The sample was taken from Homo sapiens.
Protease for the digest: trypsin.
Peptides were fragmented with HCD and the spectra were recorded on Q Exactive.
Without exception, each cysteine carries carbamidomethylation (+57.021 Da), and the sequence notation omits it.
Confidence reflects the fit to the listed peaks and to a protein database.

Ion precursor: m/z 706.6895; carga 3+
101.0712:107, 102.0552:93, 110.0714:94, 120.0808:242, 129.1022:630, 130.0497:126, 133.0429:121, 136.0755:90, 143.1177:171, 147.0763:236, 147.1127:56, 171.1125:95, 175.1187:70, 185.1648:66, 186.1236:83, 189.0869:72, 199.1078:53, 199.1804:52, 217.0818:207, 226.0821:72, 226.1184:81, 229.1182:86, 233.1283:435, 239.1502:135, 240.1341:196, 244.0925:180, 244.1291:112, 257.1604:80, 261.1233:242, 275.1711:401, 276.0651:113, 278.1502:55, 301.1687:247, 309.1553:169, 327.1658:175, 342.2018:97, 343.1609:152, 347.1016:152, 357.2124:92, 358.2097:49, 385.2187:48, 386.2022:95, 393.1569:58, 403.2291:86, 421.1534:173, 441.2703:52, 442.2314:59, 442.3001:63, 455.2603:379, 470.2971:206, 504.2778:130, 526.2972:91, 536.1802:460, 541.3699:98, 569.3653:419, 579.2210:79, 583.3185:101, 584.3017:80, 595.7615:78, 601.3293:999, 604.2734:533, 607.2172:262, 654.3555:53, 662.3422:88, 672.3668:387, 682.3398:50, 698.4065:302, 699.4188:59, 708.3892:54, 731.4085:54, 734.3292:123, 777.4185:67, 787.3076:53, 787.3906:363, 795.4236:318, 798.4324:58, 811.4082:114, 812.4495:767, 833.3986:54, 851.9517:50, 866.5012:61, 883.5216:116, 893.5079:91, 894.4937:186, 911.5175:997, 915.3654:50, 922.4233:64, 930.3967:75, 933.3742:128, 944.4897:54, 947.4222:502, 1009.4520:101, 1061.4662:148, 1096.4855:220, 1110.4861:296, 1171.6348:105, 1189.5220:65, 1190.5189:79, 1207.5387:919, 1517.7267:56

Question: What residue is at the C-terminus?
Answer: Glutamine, written Q.

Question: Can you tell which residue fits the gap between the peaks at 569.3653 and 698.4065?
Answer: The observed gap, 129.0412, agrees with the residue mass of glutamate (E), 129.0426.

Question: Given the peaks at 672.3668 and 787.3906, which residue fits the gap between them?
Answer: The step is 115.0238; aspartate (D) has residue mass 115.0269 and matches it.

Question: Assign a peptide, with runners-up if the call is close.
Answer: KDLLVENVPYCDAPTQKQ (99%)

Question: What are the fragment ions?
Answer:
101.0712,Q immonium
102.0552,E immonium
130.0497,y1-NH3
133.0429,C(cam) immonium
136.0755,Y immonium
147.0763,y1
171.1125,internal PT-CO
199.1078,internal PT
226.0821,internal EN-H2O
226.1184,b2-H2O
229.1182,internal DL
233.1283,internal PY-CO
244.0925,internal EN
244.1291,b2
257.1604,y2-H2O
261.1233,internal PY
275.1711,y2
276.0651,internal CD
301.1687,y5++
309.1553,internal PTQ-H2O
327.1658,internal PTQ
342.2018,internal DLL
343.1609,internal VEN
347.1016,internal CDA
357.2124,b3
358.2097,internal TQK
385.2187,y3-H2O
386.2022,y3-NH3
403.2291,y3
421.1534,internal PYC
441.2703,internal DLLV
442.2314,internal VENV
442.3001,a4
455.2603,internal PTQK
470.2971,b4
504.2778,y4
536.1802,internal PYCD
541.3699,a5
569.3653,b5
583.3185,y5-H2O
584.3017,y5-NH3
595.7615,y10-NH3++
601.3293,y5
604.2734,y10++
607.2172,internal PYCDA
654.3555,y6-H2O
672.3668,y6
698.4065,b6
787.3906,y7
795.4236,b7-NH3
812.4495,b7
883.5216,a8
893.5079,b8-H2O
894.4937,b8-NH3
911.5175,b8
930.3967,y8-NH3
947.4222,y8
1110.4861,y9
1171.6348,b10
1189.5220,y10-H2O
1190.5189,y10-NH3
1207.5387,y10
1517.7267,b13

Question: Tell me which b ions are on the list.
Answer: b2, b3, b4, b5, b6, b7, b8, b10 and b13.

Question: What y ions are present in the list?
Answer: y1, y2, y3, y4, y5, y6, y7, y8, y9 and y10.

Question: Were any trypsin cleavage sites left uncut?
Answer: 2, after K1 and K17.

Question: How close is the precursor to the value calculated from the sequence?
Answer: The theoretical m/z is 706.6894, which gives an error of +0.2 ppm.